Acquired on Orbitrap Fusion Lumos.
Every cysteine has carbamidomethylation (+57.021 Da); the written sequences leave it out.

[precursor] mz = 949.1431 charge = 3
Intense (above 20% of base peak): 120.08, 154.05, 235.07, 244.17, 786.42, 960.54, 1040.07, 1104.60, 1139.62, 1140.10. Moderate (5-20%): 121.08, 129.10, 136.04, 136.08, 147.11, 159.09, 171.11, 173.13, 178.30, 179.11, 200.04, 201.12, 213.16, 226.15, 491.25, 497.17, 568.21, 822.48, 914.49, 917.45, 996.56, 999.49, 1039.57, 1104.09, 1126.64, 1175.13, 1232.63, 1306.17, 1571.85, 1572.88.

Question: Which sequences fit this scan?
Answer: SM(ox)FDAAESAFEAPVHILVNSAGILDPK
Certainty: high

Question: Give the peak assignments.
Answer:
ion	m/z
y2	244.17
b2	235.07
y20^2 M+1	1040.07
y22^2 M+1	1140.10
y21^2 M+1	1104.60
y22^2	1139.62
Imm-F	120.08
y18^2	960.54
y25^2	1306.17
y1-18	129.10
internal-LV	213.16
y20^2	1039.57
y24^2	1232.63
y11	1126.64
y21^2	1104.09
y9	914.49
y1	147.11
y23^2	1175.13
b4	497.17
internal-GI	171.11
y2-18	226.15
y16^2	822.48
b5	568.21

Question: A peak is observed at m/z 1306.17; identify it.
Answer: Ion y25^2 is the peak at m/z 1306.17: the last 25 residues (FDAAESAFEAPVHILVNSAGILDPK), charge 2+.

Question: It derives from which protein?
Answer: NADPH-dependent aldehyde reductase-like protein, chloroplastic (At3g03980, Q9SQR4), residues 92 to 118.